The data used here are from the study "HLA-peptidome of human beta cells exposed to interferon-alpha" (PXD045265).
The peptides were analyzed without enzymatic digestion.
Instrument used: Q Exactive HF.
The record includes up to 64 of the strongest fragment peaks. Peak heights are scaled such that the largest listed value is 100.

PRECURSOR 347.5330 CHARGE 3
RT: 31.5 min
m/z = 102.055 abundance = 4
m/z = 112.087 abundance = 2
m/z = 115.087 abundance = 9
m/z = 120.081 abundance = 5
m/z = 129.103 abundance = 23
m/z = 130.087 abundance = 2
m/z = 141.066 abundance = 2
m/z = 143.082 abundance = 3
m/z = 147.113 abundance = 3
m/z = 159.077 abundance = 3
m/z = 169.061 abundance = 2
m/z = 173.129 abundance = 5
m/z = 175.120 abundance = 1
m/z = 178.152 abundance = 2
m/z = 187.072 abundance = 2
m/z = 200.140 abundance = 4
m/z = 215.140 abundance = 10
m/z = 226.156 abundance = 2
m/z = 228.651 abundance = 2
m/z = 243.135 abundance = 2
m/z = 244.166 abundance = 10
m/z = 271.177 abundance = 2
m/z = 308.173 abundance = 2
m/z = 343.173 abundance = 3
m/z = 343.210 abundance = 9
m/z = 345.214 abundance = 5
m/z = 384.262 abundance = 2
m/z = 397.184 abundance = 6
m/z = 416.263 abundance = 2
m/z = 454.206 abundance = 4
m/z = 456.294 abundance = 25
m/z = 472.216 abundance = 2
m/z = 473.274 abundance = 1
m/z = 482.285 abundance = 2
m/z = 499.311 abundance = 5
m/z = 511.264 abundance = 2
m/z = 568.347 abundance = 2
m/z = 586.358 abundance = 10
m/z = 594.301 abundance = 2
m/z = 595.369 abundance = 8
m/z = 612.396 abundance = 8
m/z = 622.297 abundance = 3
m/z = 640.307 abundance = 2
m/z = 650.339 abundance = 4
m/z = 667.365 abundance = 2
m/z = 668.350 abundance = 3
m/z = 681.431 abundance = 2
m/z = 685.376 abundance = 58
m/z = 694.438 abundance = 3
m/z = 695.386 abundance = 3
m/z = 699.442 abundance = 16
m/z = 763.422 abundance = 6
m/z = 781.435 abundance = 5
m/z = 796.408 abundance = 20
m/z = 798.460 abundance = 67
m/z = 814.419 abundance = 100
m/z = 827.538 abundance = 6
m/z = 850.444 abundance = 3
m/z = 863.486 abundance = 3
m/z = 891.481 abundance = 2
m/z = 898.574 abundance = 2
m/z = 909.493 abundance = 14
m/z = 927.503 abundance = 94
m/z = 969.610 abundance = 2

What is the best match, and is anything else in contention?
LEGERPARL
Posterior probability: 99%
Next best: none in contention

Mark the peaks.
m/z 456.29: y4
m/z 228.65: y4 2+
m/z 612.40: y5
m/z 798.46: y7
m/z 927.50: y8
m/z 243.14: b2
m/z 909.49: b8
m/z 271.18: y2-NH3
m/z 595.37: y5-NH3
m/z 781.44: y7-NH3
m/z 891.48: b8-H2O
m/z 215.14: a2
m/z 343.17: internal GER
m/z 472.22: internal EGER
m/z 102.06: imm(E)
m/z 112.09: imm(R-NH3)